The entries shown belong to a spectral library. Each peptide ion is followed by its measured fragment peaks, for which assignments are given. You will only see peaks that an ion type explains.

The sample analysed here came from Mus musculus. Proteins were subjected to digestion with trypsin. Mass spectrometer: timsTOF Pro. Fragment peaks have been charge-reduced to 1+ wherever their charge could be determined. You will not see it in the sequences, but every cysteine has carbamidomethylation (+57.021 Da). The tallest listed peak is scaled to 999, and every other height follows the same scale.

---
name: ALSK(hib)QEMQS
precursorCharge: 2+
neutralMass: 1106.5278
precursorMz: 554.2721
mzs: [348.120,365.148,372.195,453.212,486.297,545.270,614.352,725.378,726.358,743.393,856.421,857.416,874.423,905.408,923.409,1002.494]
intensities: [59,52,75,82,127,414,261,94,63,999,157,193,569,92,50,230]
ion: ["y3-NH3","y3","b6++","y7-H2O++","b4","precursor-H2O++","b5","b6-H2O","b6-NH3","b6","b7-H2O","b7-NH3","b7","y7-H2O","y7","b8"]
Match confidence: fairly high, 90%

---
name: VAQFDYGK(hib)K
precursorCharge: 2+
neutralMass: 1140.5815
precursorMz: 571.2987
mzs: [279.098,299.173,361.246,418.263,435.221,446.238,581.328,696.357,781.356,843.425,953.471,954.454,971.485,995.485,1024.512,1042.521,1141.592]
intensities: [12,116,42,60,25,42,281,487,23,888,438,71,999,37,11,595,615]
ion: ["int. DY","b3","y2","y3","int. YGK(hib)","b4","y4","y5","b7","y6","y7-H2O","y7-NH3","y7","b8","y8-H2O","y8","precursor"]
Match confidence: fairly high, 90%